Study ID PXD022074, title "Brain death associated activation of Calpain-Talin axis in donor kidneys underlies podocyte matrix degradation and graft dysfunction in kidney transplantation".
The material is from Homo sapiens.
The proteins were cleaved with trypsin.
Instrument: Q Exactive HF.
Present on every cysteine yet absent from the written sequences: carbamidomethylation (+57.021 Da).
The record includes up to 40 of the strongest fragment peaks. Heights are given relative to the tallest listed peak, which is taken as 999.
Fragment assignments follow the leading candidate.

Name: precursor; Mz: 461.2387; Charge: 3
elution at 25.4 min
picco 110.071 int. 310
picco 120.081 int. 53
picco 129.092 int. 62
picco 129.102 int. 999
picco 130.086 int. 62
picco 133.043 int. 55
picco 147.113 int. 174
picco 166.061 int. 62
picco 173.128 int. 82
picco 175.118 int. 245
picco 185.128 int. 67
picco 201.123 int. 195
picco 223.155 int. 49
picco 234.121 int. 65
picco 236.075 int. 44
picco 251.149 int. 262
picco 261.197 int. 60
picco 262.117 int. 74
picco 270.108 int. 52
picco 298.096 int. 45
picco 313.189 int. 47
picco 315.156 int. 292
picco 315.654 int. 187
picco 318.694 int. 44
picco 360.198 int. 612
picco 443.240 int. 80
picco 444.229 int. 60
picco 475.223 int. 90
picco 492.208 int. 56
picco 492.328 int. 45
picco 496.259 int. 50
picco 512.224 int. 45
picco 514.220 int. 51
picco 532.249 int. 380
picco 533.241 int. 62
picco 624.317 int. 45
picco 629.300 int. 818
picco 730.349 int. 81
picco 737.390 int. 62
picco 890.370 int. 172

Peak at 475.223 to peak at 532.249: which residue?
The two peaks differ by 57.026; this matches glycine (G), residue mass 57.021.

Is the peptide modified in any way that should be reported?
None.

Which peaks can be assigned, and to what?
110.071 -> Imm-H; 133.043 -> Imm-C(cam); 175.118 -> y1; 223.155 -> int LH-28; 251.149 -> int LH; 270.108 -> int PGD; 298.096 -> int HC; 315.156 -> y6(2+); 360.198 -> y3; 475.223 -> y4; 492.328 -> b4; 512.224 -> int LHCT; 514.220 -> y9(2+); 532.249 -> y5; 629.300 -> y6; 730.349 -> y7; 890.370 -> y8

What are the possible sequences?
LKLHCTPGDGQR (prob. 0.99)